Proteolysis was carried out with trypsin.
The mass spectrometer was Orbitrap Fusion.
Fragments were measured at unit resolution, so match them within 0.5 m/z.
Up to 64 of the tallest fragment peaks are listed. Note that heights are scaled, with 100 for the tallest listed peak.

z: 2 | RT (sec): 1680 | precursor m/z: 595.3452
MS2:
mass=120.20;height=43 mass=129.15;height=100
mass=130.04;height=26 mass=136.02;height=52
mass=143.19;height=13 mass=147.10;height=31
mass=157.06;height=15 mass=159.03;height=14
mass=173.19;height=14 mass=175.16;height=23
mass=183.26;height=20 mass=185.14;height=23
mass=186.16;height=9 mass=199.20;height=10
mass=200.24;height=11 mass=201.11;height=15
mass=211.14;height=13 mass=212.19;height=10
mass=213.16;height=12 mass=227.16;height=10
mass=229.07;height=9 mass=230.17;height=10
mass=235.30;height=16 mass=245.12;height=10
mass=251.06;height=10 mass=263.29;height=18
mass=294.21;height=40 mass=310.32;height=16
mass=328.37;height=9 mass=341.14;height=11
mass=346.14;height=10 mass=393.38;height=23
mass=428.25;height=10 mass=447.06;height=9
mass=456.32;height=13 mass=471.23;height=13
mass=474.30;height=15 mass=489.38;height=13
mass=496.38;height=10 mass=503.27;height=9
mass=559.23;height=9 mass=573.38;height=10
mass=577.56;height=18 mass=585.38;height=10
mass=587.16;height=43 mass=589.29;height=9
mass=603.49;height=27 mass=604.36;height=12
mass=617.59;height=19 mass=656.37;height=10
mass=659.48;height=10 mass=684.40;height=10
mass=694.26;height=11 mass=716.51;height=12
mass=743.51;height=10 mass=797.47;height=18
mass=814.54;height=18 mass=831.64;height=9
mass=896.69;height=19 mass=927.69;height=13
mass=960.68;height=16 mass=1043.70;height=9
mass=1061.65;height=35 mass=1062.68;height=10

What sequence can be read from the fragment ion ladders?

The uncharged mass of the precursor at m/z 595.3452 (2+) is 1188.676 Da.

y series, reading in from the C-terminus, initial value water plus a proton (19.018):
y1 147.10: +128.08 = K/Q
y2 294.21: +147.11 = F
y3 393.38: +99.17 = V
y5 603.49: +210.11 = possibly L/I + P
y6 716.51: +113.02 = L/I
y7 831.64: +115.13 = D
y8 960.68: +129.04 = E
y9 1061.65: +100.97 = T
Gap between the last y ion and the whole peptide (MH+): 128.03 = K/Q

b ladder, starting at 1.007 for a proton, read from the N-terminus:
b2 230.17: +229.16 = possibly D + N, or K/Q + T
b4 474.30: +244.13 = possibly D + E, or F + P, or L/I + M, or M(+15.99) + P
b6 684.40: +210.10 = possibly L/I + P
b7 797.47: +113.07 = L/I
b8 896.69: +99.22 = V
b9 1043.70: +147.01 = F
MH+ - H2O - last b ion: 127.97 = K/Q

Across the two ladders, b 684.40 to the complement of y 603.49: 97.20 = P

Calculated mass 1188.675 Da; matched peptide KTEDIPIVFK. The ladders do not distinguish L from I or K from Q.

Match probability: 0.99
Annotation:
imm(F): 120.20
y1-H2O: 129.15
y1: 147.10
b2-NH3: 213.16
b2: 230.17
y2: 294.21
b3-H2O: 341.14
y3: 393.38
b4-H2O: 456.32
b4: 474.30
y4-NH3: 489.38
y5: 603.49
y5 isotope: 604.36
b6: 684.40
y6: 716.51
b7: 797.47
y7-NH3: 814.54
y7: 831.64
b8: 896.69
y8: 960.68
b9: 1043.70
y9: 1061.65
y9 isotope: 1062.68